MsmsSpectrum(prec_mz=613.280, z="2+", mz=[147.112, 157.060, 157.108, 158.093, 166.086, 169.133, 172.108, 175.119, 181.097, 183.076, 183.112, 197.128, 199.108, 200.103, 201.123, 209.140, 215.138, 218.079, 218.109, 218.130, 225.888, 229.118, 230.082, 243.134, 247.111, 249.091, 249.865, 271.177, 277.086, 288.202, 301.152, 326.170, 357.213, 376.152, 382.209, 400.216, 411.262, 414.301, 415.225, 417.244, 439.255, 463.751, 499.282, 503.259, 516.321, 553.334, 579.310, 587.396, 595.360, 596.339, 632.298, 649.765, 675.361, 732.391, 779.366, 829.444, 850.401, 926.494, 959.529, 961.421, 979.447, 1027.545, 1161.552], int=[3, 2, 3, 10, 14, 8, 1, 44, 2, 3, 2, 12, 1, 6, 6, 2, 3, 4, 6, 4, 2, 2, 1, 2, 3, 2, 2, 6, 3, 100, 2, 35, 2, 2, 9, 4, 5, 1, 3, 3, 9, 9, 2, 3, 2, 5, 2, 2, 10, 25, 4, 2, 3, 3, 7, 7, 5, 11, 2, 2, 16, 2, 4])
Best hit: VM(+15.99)EAFEQAER
Assignment confidence: high
Modifications: oxidation on M2 | Matched intensity: 22% | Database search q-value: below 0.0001 | Observed mass: 1224.545 Da
Matched peaks:
mz,ion
157.108,y1-H2O
158.093,y1-NH3
175.119,y1
183.112,b2-CH4SO
247.111,b2
376.152,b3
503.259,y4
632.298,y5
779.366,y6
850.401,y7
979.447,y8

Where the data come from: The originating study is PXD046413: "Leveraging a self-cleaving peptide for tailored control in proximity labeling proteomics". The biological source of the sample is Homo sapiens. Sample details: material: cells; extract: streptavidin pull-down of biotinylated proteins. Enzymatic digestion was performed using trypsin. Analysis was carried out on Q Exactive HF. Processing: isotope clusters collapsed and converted to charge 1; other peaks left as measured.